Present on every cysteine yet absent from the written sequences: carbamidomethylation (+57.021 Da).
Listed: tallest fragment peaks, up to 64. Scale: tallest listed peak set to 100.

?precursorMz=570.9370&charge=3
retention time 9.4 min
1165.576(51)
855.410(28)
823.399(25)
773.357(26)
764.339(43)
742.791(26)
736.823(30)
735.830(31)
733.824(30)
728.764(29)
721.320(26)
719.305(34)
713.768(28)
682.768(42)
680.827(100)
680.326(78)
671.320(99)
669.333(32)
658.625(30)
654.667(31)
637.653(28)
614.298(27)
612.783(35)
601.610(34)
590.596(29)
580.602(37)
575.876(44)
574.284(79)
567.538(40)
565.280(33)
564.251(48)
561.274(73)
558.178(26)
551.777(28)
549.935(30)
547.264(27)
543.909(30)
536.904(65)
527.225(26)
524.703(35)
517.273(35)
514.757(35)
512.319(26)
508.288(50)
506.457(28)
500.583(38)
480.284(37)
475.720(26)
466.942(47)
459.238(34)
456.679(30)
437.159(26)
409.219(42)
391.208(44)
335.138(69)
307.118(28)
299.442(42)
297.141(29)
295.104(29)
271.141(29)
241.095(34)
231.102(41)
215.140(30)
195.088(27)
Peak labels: 564.251: y4, 195.088: b2 +GH, 409.219: b4 +TL, 508.288: b5 +V, 574.284: b10++, 680.326: b12++ +PD, 773.357: b13++ +W, 391.208: b4-H2O, 514.757: b9-H2O++, 565.280: b10-H2O++, 614.298: b11-NH3++, 671.320: b12-H2O++, 680.827: b12++ 13C
What it could be:
  GHTLVWHSQTPDWF: good, 85%
Formula: C81H107N21O21
Calculated mass: 1709.7950 Da
Precursor mass error: -3.4 ppm
Matched intensity: 28%
Backbone bonds with an ion: 6 of 13
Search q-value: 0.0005
Organism: Acetivibrio thermocellus
Precursor neutral mass: 1709.789 Da
Termini: one end was not made by the enzyme

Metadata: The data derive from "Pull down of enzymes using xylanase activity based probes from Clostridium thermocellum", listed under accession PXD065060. The sample analysed here came from Acetivibrio thermocellus DSM 2360. Activity-based probe pull-down of xylanases from Clostridium thermocellum secretome grown on cellobiose. Secretomes were reacted with biotinylated probes 1-6-Bio or DMSO control, enriched on streptavidin beads and analysed by quantitative proteomics. Experimental condition: strain: DSM 2360; material: secretome; medium: MTC medium with cellobiose. Protease: trypsin. Instrument of acquisition: timsTOF HT.